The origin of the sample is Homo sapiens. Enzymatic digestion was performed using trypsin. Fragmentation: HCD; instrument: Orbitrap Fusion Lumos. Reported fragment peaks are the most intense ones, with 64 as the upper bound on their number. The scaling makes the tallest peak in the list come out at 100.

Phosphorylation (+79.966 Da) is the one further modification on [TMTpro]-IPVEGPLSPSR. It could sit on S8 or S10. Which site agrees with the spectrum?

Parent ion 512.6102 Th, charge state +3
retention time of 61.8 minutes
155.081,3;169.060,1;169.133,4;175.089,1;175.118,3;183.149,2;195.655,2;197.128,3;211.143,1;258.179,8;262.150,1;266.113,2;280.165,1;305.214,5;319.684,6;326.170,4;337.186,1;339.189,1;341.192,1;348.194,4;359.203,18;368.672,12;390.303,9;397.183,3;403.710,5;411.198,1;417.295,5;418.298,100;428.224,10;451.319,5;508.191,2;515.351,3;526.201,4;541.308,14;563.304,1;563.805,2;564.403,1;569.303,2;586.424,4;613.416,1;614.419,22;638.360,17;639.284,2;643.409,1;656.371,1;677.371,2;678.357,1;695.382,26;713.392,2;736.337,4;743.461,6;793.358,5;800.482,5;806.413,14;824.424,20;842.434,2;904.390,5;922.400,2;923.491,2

It sits on S8: [TMTpro]-IPVEGPLS[Phospho]PSR. Placement on S8 fits y2 at 262.150 and y3 at 359.203; placement on S10 does not.

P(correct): 0.99
Fragment ions: 418.298 [b1], 695.382 [y7-H3PO4], 614.419 [b3], 824.424 [y8-H3PO4], 359.203 [y3], 638.360 [y6-H3PO4], 541.308 [y5-H3PO4], 368.672 [y6++], 428.224 [y4-H3PO4], 390.303 [a1], 319.684 [y6-H3PO4++], 743.461 [b4], 800.482 [b5], 904.390 [y8-H2O], 793.358 [y7], 305.214 [whole tag], 348.194 [y7-H3PO4++], 526.201 [y4], 586.424 [a3], 169.133 [int. PV-CO], 736.337 [y6], 326.170 [int. PVE], 155.081 [int. GP], 197.128 [int. PV], 397.183 [y7++], 175.118 [y1], 515.351 [b2], 639.284 [y5], 183.149 [int. PL-CO], 923.491 [y9-H3PO4], 922.400 [y8], 508.191 [y4-H2O], 262.150 [y2], 211.143 [int. PL], 341.192 [y3-H2O]